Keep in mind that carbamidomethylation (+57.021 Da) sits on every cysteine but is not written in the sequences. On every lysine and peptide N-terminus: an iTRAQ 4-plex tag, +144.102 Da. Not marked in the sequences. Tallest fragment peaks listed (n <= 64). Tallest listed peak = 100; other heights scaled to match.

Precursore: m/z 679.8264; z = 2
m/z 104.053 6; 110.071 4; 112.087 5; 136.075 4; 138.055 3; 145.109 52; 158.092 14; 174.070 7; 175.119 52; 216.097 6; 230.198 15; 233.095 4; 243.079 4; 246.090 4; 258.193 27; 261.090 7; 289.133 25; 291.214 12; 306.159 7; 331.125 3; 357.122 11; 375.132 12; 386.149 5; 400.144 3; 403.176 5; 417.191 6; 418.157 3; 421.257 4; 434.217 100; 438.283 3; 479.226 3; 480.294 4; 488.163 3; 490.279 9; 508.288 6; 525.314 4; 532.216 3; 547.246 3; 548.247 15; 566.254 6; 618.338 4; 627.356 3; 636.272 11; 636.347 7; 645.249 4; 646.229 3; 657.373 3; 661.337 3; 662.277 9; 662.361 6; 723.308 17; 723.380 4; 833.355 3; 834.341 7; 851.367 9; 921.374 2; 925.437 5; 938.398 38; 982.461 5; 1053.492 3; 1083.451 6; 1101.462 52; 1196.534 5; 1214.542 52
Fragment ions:
immonium M 104.053
immonium R-NH3 112.087
immonium Y 136.075
intact tag 145.109
y1-NH3 158.092
y1 175.119
int SQ 216.097
a1 230.198
b1 258.193
y2-NH3 289.133
y2 306.159
int SDGA 331.125
int DGAM 375.132
y4-NH3 417.191
int QSSD 418.157
b2 421.257
y4 434.217
a3 480.294
b3-H2O 490.279
b3 508.288
y5-NH3 532.216
b4-H2O 618.338
y6 636.272
b4 636.347
y7 723.308
b5 723.380
y8-H2O 833.355
y8-NH3 834.341
y8 851.367
y9-NH3 921.374
b7 925.437
y9 938.398
b8 982.461
b9 1053.492
y10-H2O 1083.451
y10 1101.462
Potential peptides:
1) LYSQSSDGAMR (confidence 99%)
Mods: only the fixed ones; Formula: C53[13C]3H91N16[15N]O20S; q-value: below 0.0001; From protein: Interferon-inducible GTPase 5 (Irgc, Q8C262); Location: 345-355; Protein's organism: Mus musculus

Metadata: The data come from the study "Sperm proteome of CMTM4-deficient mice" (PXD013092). The material is from Mus musculus. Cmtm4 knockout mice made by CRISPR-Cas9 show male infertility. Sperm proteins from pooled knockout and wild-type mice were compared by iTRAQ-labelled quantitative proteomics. Sample details: material: sperm; itraq mix: Cmtm4 knockout and wild type. Digestion enzyme: trypsin. The experiment used Q Exactive as its mass spectrometer.